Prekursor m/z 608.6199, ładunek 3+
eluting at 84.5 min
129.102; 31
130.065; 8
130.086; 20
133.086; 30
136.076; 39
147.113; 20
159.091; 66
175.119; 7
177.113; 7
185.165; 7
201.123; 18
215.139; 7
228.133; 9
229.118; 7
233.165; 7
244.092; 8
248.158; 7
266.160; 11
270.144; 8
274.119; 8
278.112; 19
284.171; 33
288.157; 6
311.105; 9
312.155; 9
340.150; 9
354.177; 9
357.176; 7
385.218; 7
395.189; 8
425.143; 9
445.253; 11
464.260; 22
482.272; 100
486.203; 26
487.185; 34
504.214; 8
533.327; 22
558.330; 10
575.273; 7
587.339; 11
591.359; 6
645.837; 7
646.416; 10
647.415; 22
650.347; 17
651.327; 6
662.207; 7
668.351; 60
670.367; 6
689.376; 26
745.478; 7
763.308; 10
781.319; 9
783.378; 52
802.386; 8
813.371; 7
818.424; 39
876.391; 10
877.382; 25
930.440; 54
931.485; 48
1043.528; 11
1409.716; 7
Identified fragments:
y1+ +K 147.11
y2+ +H 284.17
y3+ +T 385.22
y4+ +P 482.27
y5+ +W 668.35
y6+ +D 783.38
y7+ +F 930.44
y8+ +L 1043.53
b2+ +QD 244.09
b3+ +I 357.18
b4+ +M(ox) 504.21
b6+ +YN 781.32
y1-H2O+ 129.10
y1-NH3+ 130.09
y2-H2O+ 266.16
y4-H2O+ 464.26
y5-NH3+ 651.33
b3-NH3+ 340.15
b4-H2O+ 486.20
b4-NH3+ 487.19
b6-H2O+ 763.31
b7-H2O+ 876.39
b7-NH3+ 877.38
internal DI-CO 201.12
internal NL 228.13
internal DI 229.12
internal YN 278.11
internal M(ox)Y 311.11
Imm-Y 136.08
Imm-W 159.09
Peptide call: QDIM(ox)YNLFDWPTHK (99%)
Modifications: oxidation on M4
Explained intensity: 64%
From protein: Origin recognition complex subunit 1 (ORC1, Q13415)
Protein positions: 630-643
Protein's organism: Homo sapiens

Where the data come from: The sample was taken from Homo sapiens. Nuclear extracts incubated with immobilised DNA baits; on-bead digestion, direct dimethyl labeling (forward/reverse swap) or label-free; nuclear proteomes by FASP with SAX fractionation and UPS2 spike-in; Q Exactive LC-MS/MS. Digestion protease: trypsin. Fragmentation method: HCD.